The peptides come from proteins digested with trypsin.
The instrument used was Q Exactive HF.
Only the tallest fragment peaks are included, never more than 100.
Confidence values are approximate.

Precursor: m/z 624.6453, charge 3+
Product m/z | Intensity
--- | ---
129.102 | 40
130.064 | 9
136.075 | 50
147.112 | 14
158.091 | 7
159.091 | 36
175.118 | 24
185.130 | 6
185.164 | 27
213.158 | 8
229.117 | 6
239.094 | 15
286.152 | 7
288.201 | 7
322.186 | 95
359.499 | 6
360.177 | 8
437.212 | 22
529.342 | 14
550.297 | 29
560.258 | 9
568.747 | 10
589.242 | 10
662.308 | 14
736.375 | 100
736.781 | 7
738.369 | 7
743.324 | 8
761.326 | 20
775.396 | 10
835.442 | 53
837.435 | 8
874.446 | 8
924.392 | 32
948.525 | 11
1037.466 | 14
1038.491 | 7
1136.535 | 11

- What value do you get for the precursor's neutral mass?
  Taking the proton mass 1.00728 off the m/z and then multiplying by 3 gives 1870.914 Da.

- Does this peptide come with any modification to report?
  No modifications to list.

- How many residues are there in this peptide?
  Peptide length = 15 residues.

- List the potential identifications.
  MMKPDASYLVWLDFR 99%

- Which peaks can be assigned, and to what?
  175.12 y1 | 322.19 y2 | 437.21 y3 | 550.30 y4 | 736.38 y5 | 835.44 y6 | 948.53 y7 | 761.33 b7 | 924.39 b8 | 1037.47 b9 | 1136.54 b10 | 158.09 y1-NH3 | 360.18 y5-NH3++ | 743.32 b7-H2O | 560.26 b10-NH3++ | 185.16 internal-LV-CO | 213.16 internal-LV | 229.12 internal-LD | 286.15 internal-VW | 136.08 imm. Y | 159.09 imm. W

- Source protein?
  cysteine-S-conjugate beta-lyase (BATR1942_13565, A0ABN3ZDB3), residues 315 to 329.

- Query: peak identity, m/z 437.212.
  Peak m/z 437.212 -> y3: the last 3 residues (DFR), charge 1+.

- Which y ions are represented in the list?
  y1, y2, y3, y4, y5, y6 and y7.